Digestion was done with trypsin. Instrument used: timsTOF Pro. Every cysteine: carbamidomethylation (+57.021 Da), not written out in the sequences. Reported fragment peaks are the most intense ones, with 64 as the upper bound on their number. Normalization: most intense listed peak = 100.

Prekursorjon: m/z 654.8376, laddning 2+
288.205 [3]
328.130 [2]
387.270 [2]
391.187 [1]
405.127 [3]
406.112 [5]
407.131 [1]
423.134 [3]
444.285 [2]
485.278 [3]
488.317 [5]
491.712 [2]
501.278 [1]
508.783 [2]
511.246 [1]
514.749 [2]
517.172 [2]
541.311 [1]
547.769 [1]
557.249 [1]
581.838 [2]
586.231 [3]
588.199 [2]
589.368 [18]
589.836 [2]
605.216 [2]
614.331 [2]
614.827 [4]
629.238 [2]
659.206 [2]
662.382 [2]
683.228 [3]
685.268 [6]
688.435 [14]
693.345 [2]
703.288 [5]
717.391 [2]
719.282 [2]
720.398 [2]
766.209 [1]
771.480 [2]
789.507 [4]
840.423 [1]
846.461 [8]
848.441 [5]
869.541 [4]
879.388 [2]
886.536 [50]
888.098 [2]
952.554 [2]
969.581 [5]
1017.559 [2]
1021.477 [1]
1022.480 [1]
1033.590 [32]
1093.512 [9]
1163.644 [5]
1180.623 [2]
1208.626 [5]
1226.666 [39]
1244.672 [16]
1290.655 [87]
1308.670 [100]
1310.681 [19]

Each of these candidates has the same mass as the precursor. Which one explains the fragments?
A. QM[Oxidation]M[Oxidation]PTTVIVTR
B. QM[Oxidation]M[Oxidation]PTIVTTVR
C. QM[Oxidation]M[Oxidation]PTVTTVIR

Best fit: C
Matched b and y ions by option: 6 for A, 5 for B and 10 for C.

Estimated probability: 0.99
Fragment annotation: 288.205 = y(2) | 387.270 = y(3) | 405.127 = b(3)-H2O | 406.112 = b(3)-NH3 | 423.134 = b(3) | 488.317 = y(4) | 508.783 = y(9)-NH3++ | 589.368 = y(5) | 688.435 = y(6) | 703.288 = b(6)-NH3 | 771.480 = y(7)-H2O | 886.536 = y(8) | 1021.477 = b(9) | 1022.480 = b(9) 13C | 1033.590 = y(9) | 1180.623 = y(10) | 1308.670 = precursor